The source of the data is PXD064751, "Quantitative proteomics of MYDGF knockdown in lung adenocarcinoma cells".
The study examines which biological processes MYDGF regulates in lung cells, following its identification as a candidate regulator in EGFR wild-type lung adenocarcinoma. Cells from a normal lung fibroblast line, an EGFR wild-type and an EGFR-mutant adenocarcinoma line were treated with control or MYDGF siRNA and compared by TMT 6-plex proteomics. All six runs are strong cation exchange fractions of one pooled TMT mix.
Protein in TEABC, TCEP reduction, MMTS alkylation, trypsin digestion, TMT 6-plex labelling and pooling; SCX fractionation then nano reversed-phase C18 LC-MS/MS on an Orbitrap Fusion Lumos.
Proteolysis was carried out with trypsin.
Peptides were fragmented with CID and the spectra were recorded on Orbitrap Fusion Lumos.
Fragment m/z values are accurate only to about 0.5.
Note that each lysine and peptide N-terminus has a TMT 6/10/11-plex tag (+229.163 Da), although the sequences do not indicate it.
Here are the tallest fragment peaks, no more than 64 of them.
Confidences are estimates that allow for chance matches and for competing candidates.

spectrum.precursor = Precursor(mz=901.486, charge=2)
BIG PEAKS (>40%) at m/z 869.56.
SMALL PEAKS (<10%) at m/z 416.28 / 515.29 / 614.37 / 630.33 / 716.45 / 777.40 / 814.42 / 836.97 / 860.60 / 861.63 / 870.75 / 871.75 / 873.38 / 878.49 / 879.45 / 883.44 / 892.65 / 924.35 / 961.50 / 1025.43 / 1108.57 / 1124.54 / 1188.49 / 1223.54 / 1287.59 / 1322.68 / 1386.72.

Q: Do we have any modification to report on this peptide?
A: Yes, modified as follows: oxidation on M8.

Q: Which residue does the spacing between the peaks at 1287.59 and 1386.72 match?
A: The separation is 99.13, consistent with valine (V) at residue mass 99.07.

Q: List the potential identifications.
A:
  WVVYTTEM[+15.9949]NGK, confident, 99%

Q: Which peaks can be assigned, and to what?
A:
  1025.43 y7
  1188.49 y8
  1287.59 y9
  1386.72 y10
  515.29 b2
  614.37 b3
  777.40 b4
  878.49 b5
  1108.57 b7
  860.60 b5-H2O
  961.50 b6-H2O
  892.65 precursor-H2O++
  861.63 b5-H2O iso1
  879.45 b5 iso1

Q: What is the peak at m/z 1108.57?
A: That's b7 at m/z 1108.57, in other words the first 7 residues (WVVYTTE), charge 1+.

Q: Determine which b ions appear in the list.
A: b2, b3, b4, b5 and b7.

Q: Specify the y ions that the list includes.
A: y7, y8, y9 and y10.

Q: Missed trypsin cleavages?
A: It has none.